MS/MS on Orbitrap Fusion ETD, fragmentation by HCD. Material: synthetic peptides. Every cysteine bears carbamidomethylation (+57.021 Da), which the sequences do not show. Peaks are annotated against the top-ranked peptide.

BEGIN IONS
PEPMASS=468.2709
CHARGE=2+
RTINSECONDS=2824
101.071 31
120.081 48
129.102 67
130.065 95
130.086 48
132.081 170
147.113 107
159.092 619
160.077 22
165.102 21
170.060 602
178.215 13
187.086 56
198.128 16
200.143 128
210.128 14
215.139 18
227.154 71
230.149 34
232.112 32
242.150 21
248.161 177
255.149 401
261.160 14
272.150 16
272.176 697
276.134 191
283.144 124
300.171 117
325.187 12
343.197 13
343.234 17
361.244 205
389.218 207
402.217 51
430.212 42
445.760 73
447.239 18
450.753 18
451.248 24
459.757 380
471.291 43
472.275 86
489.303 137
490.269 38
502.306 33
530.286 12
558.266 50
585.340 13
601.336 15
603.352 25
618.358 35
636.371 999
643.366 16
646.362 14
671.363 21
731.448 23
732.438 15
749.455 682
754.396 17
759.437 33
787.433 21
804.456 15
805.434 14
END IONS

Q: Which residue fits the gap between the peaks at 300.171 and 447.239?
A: Peak-to-peak difference 147.068; matches phenylalanine (F), residue mass 147.068.

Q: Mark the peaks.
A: 636.371 y5, 272.176 a2, 749.455 y6, 159.092 imm. W, 459.757 precursor-NH3++, 389.218 internal-LFQ, 361.244 y3, 276.134 internal-FQ, 248.161 y2, 489.303 y4, 300.171 b2, 147.113 y1, 472.275 y4-NH3, 129.102 y1-H2O, 558.266 b4-NH3, 120.081 imm. F, 130.086 y1-NH3, 471.291 y4-H2O, 490.269 internal-FQLT, 618.358 y5-H2O, 230.149 y2-H2O, 502.306 internal-LFQL, 101.071 imm. Q, 731.448 y6-H2O, 242.150 internal-QL, 447.239 b3, 215.139 internal-LT, 343.234 y3-H2O, 261.160 internal-LF, 343.197 internal-QLT, 325.187 internal-QLT-H2O

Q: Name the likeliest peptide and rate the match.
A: WLFQLTK
Estimated confidence: secure, 99%
Lower-ranked matches: none found

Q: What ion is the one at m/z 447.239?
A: Ion b3 is the peak at m/z 447.239: the first 3 residues (WLF), charge 1+.

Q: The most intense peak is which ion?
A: For m/z 636.371, the assignment is y5: the last 5 residues (FQLTK), charge 1+.

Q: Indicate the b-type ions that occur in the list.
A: b2 and b3.

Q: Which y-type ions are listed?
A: y1, y2, y3, y4, y5 and y6.